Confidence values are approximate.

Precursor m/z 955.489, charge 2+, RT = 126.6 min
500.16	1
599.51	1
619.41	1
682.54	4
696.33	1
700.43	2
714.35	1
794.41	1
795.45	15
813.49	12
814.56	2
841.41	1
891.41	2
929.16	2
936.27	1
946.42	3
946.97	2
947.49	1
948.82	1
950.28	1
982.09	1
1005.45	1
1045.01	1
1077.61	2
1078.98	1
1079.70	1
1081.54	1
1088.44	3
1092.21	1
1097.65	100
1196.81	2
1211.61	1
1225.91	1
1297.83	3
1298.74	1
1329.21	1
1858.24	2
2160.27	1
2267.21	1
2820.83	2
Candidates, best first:
* ITDAVITVPAYFNDSQR | 90%
PTMs: none; Theoretical neutral mass: 1908.9581 Da; Cleavages seen: 2 of 16; Protein match: Chaperone protein DnaK (dnaK, A0A975BRW0); Location: 121-137; Taxon: Desulfonema magnum; Residues the ladder does not order: I1-I6, T7-V8, P9-R17
Assignments: y9 1097.65 | y11 1297.83 | b8 813.49 | b8-H2O 795.45 | parent-H2O^2+ 946.42 | b8 isotope 814.56 | y11 isotope 1298.74

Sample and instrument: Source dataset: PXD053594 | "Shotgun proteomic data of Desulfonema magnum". Sample organism: Desulfonema magnum str. Montpellier. Experimental condition: material: cells; medium: benzoate; extract: whole-cell lysate, in-solution tryptic digest (shotgun). Cleaved with trypsin. Measured on Bruker Daltonics amaZon series. MS2 resolution: low (0.5 m/z tolerance).